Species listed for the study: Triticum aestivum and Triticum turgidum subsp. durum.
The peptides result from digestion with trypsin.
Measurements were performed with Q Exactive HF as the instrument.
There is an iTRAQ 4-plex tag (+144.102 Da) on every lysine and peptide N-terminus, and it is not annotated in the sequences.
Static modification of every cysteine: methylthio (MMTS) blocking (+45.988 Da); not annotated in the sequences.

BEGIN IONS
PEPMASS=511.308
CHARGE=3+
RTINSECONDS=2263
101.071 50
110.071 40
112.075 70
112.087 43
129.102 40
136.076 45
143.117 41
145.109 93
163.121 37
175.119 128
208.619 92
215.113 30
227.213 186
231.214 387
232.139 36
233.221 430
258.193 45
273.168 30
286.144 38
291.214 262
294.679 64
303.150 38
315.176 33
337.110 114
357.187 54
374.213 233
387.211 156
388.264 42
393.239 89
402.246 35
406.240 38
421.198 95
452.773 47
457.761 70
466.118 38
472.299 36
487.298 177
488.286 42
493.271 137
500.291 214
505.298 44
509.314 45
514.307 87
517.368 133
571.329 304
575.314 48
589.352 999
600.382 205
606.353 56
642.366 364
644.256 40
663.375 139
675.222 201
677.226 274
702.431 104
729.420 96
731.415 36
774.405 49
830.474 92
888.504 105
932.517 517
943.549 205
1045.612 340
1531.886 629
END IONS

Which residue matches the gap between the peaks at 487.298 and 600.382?
Spacing 113.084 -> leucine or isoleucine (L/I), residue mass 113.084.

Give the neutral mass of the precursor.
The neutral mass is 1530.902 Da, from (m/z − 1.00728) × 3.

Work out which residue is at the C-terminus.
It is arginine (R).

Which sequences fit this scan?
GKDITELLAAGR [99%]

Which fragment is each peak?
175.12 → y1
232.14 → y2
374.21 → y4
487.30 → y5
600.38 → y6
729.42 → y7
830.47 → y8
943.55 → y9
589.35 → b3
702.43 → b4
402.25 → b5++
932.52 → b6
1045.61 → b7
215.11 → y2-NH3
357.19 → y4-NH3
393.24 → b5-H2O++
457.76 → b6-H2O++
514.31 → b7-H2O++
571.33 → b8-NH3++
642.37 → b10-NH3++
505.30 → p-H2O+++
112.09 → imm. R-NH3
145.11 → cleaved tag

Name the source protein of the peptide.
60S acidic ribosomal protein P2A (TRITD_2Av1G178750, A0A9R1NW59, Triticum turgidum), residues 48 to 59; it is shared, with other genes numbering 2.

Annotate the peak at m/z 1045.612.
m/z 1045.612 is b7: the first 7 residues (GKDITEL), charge 1+.